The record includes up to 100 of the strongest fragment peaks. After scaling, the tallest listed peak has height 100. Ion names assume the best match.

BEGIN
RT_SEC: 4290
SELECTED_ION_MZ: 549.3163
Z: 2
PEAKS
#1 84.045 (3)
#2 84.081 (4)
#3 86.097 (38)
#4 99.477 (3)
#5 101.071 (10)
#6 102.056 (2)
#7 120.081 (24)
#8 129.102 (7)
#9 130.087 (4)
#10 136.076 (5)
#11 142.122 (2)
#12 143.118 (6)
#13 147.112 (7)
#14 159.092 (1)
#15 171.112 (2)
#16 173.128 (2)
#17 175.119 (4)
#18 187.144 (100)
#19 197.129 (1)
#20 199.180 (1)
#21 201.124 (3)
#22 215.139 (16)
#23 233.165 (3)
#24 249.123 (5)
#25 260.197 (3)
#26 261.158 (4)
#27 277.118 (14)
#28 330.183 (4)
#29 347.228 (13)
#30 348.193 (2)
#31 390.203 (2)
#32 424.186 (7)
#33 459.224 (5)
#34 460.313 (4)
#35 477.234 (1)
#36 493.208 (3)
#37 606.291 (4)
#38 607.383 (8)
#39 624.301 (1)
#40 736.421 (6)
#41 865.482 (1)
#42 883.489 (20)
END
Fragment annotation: 147.112 y1 +K; 260.197 y2 +I; 347.228 y3 +S; 460.313 y4 +L; 607.383 y5 +F; 736.421 y6 +E; 883.489 y7 +F; 215.139 b2 +TL; 129.102 y1-H2O; 130.087 y1-NH3; 865.482 y7-H2O; 197.129 b2-H2O; 187.144 a2; 173.128 int. LS-CO; 201.124 int. LS; 233.165 int. LF-CO; 249.123 int. FE-CO; 261.158 int. LF; 277.118 int. FE; 330.183 int. FLS-H2O; 348.193 int. FLS; 390.203 int. LFE; 424.186 int. FEF; 477.234 int. EFLS; 84.045 Imm-E-H2O; 84.081 Imm-K-NH3; 86.097 Imm-L/I; 102.056 Imm-E; 120.081 Imm-F
Suggested sequence: TLFEFLSIK
P(correct): 0.99
Elemental formula: C54H84N10O14
Calculated mass: 1096.6168 Da
Bonds covered: 7 of 8
Organism: Phaeodactylum tricornutum
Residues the ladder does not order: T1-L2

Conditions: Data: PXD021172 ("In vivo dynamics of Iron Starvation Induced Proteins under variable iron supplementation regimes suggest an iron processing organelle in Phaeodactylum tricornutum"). The sample was taken from Phaeodactylum tricornutum. Sample details: material: cells. The peptides result from digestion with trypsin. Which instrument? Q Exactive Plus.